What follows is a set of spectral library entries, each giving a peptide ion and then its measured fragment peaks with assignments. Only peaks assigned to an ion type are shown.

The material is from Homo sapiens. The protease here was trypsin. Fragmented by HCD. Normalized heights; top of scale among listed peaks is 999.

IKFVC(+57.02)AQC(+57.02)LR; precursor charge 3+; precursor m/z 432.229
101.071   183 (imm. Q); 120.081   521 (imm. F); 133.043   513 (imm. C(cam)); 175.119   425 (y1)
232.073   88 (internal C(+57.02)A); 242.186   221 (b2); 288.201   214 (y2); 407.174   83 (internal FVC(+57.02))
448.232   999 (y3); 558.279   81 (y4-H2O); 559.270   389 (y4-NH3); 576.289   750 (y4)
582.786   114 (y9-NH3++); 591.294   289 (y9++); 630.300   258 (y5-NH3); 647.326   658 (y5)
790.337   78 (y6-NH3); 807.352   355 (y6); 906.422   82 (y7)
Confidence: near certain

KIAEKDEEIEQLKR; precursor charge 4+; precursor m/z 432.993
101.071   193 (imm. Q); 102.055   585 (imm. E); 157.133   264 (internal IA-CO); 175.119   689 (y1)
185.128   242 (internal IA); 217.082   189 (internal DE-CO); 245.076   212 (internal DE); 264.167   234 (y4-NH3++)
303.213   513 (y2); 328.197   244 (y5-H2O++); 337.203   174 (y5++); 374.119   171 (internal DEE)
393.745   352 (y6++); 416.297   547 (y3); 428.736   999 (precursor-NH3++++); 428.986   898 (precursor-NH3++++ 13C)
429.901   185 (y10+++); 449.261   238 (y7-H2O++); 458.267   196 (y7++); 496.594   901 (y12+++)
513.782   208 (y8-H2O++); 522.787   194 (y8++); 534.289   516 (y13+++); 544.356   552 (y4)
580.300   377 (y9++); 644.348   395 (y10++); 673.398   583 (y5); 708.869   166 (y11++)
744.389   299 (y12++)
Confidence: near certain